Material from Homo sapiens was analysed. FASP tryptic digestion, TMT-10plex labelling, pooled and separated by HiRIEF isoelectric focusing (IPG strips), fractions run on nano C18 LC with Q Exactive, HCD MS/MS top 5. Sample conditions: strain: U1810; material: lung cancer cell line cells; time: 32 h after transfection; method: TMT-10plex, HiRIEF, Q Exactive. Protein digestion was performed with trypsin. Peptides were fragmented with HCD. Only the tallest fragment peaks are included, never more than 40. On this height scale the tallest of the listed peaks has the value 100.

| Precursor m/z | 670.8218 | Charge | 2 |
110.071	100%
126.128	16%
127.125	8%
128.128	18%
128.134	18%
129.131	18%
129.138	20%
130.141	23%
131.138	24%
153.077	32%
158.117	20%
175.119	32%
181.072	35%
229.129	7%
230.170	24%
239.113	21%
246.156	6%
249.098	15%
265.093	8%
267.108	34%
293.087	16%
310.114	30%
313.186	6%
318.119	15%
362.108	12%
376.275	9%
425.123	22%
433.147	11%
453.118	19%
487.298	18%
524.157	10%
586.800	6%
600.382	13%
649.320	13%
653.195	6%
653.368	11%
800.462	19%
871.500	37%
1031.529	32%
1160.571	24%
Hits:
1. [Carbamyl]-HEC[Carbamidomethyl]AEALGAIAR: 99%
Error: -0.9 ppm
Backbone bonds with an ion: 8 of 11
From protein: Deoxyhypusine hydroxylase (DOHH, Q9BU89)
Position in protein: 240-251
Residues whose order the peaks leave open: E5-A6, G8-I10
Peak annotations: y1+ 175.12 | y2+ 246.16 | y5+ 487.30 | y6+ 600.38 | y8+ 800.46 | y9+ 871.50 | y10+ 1031.53 | y11+ 1160.57 | b1+ 181.07 | b2+ 310.11 | y2-NH3+ 229.13 | a1+ 153.08 | ALGA internal 313.19 | imm(H) 110.07